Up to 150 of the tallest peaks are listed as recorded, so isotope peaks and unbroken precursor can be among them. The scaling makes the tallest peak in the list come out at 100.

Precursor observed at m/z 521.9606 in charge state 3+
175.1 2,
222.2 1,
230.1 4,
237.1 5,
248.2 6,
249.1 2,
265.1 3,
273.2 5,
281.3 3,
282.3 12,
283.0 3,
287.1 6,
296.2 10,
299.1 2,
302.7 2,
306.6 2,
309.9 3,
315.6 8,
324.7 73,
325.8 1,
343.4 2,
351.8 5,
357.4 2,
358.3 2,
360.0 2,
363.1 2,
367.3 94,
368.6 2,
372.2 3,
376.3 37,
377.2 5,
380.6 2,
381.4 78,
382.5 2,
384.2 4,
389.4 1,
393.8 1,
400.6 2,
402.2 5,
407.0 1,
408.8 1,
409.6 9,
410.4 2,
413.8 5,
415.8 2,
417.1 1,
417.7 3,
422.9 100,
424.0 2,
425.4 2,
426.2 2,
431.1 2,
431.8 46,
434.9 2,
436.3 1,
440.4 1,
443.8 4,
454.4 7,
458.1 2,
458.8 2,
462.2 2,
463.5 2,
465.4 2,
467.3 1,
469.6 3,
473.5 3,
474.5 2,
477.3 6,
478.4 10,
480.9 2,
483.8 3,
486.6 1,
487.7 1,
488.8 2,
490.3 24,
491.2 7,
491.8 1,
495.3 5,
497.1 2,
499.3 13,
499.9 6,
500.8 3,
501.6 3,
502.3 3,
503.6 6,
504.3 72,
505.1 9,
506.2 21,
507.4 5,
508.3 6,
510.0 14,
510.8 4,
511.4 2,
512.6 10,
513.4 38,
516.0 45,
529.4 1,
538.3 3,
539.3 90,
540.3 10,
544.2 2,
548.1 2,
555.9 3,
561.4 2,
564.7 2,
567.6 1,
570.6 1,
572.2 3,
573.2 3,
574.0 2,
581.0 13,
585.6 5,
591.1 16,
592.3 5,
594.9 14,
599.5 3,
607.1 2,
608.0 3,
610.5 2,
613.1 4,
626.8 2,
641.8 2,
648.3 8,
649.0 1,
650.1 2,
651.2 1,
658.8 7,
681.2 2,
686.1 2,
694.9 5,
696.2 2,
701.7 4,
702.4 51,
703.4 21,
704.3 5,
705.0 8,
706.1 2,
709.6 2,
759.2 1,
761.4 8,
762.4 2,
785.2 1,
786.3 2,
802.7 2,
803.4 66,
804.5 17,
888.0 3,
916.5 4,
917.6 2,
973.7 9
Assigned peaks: 296.2 b3^2+, 324.7 b4^2+, 367.3 b1, 376.3 y1, 377.2 y1 iso1, 381.4 b5^2+, 402.2 y4^2+, 422.9 b6-H2O^2+, 431.8 b6^2+, 478.4 y6-H2O^2+, 504.3 b7-H2O^2+, 513.4 b7^2+, 516.0 precursor-H2O^3+, 539.3 y2, 540.3 y2 iso1, 594.9 b8^2+, 648.3 b4, 702.4 y3, 703.4 y3 iso1, 761.4 b5, 762.4 b5 iso1, 803.4 y4, 804.5 y4 iso1, 916.5 y5, 917.6 y5 iso1, 973.7 y6
Leading candidate: [TMT6plex]-HSHGITYYK[TMT6plex]
P(correct): 0.99
Precursor mass error: -0.7 ppm; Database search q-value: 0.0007; Source protein: Ceruloplasmin (CP, P00450); Residues: 120-128; Taxon: Homo sapiens; Cleavage: one end was not made by the enzyme; Order not fixed by the main ion series: S2-H3

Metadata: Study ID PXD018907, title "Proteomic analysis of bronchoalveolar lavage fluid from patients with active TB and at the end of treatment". Sample source (organism): Homo sapiens. Enzymatic digestion was performed using trypsin. Spectra were recorded on Orbitrap Fusion Lumos using CID fragmentation. The fragment scans are low resolution (about ±0.5 m/z).